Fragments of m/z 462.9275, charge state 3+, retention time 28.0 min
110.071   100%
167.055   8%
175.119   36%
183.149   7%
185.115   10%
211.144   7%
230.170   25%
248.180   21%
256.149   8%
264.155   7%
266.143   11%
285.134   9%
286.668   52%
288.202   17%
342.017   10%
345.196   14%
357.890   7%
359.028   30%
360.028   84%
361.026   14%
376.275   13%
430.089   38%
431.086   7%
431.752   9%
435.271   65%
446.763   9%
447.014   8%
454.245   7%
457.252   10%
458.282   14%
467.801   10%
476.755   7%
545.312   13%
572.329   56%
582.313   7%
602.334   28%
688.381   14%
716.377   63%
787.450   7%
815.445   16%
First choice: (tmt)-DLSGNVHFIR, 99%
Molecular formula: C59[13C]4H100N17[15N]O17
Calculated mass: 1385.7618 Da
Matched intensity: 62%
Protein's organism: Oceanidesulfovibrio marinus
Measured neutral mass: 1385.761 Da
Stretches of unproven order: none
Interpreted peaks: 175.119 [y1+ +R] | 288.202 [y2+ +I] | 435.271 [y3+ +F] | 572.329 [y4+ +H] | 286.668 [y4++] | 345.196 [b1+ +(tmt)-D] | 458.282 [b2+ +L] | 545.312 [b3+ +S] | 602.334 [b4+ +G] | 716.377 [b5+ +N] | 815.445 [b6+ +V] | 476.755 [b7++ +H] | 688.381 [a5+] | 787.450 [a6+] | 457.252 [precursor-NH3+++] | 285.134 [HF internal] | 110.071 [immonium H] | 230.170 [whole tag]

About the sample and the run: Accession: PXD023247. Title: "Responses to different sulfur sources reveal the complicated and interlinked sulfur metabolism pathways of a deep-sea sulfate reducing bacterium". Biological source: Oceanidesulfovibrio marinus. Sample conditions: run type: fraction series; strain: CS1; material: cells. The peptides result from digestion with trypsin. MS2 spectra: HCD, acquired on Q Exactive Plus.